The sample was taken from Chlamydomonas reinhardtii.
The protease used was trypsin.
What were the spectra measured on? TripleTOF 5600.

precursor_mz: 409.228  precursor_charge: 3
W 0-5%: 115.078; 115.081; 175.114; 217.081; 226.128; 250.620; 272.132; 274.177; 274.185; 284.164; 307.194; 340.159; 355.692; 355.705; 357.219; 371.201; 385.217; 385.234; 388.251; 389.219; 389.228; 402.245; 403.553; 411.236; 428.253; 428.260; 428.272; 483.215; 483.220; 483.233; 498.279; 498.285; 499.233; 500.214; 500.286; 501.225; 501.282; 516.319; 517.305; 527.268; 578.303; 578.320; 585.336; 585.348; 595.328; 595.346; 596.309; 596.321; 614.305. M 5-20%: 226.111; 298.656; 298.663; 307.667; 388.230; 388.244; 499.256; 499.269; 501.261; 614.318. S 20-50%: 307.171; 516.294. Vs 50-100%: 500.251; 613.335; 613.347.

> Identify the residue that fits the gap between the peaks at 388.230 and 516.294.
The gap comes to 128.064. The residue that fits is glutamine (Q), residue mass 128.059.

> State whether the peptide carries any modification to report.
None.

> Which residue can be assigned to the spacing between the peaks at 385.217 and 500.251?
Here the gap is 115.034, a match for aspartate (D) with its residue mass of 115.027.

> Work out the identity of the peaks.
272.132 b2, 274.185 y2, 298.656 b5-NH3 2+, 298.663 y5-NH3 2+, 307.171 b5 2+, 355.692 b6 2+, 357.219 a3, 371.201 y3-NH3, 385.217 b3, 388.230 y3, 403.553 prec-NH3 3+, 483.220 b4-NH3, 498.279 y4-H2O, 499.256 y4-NH3, 500.251 b4, 516.294 y4, 585.336 a5, 595.328 b5-H2O, 596.309 b5-NH3, 613.335 b5, 613.347 y5

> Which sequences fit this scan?
RDLDLPQNVR
Certainty: 0.99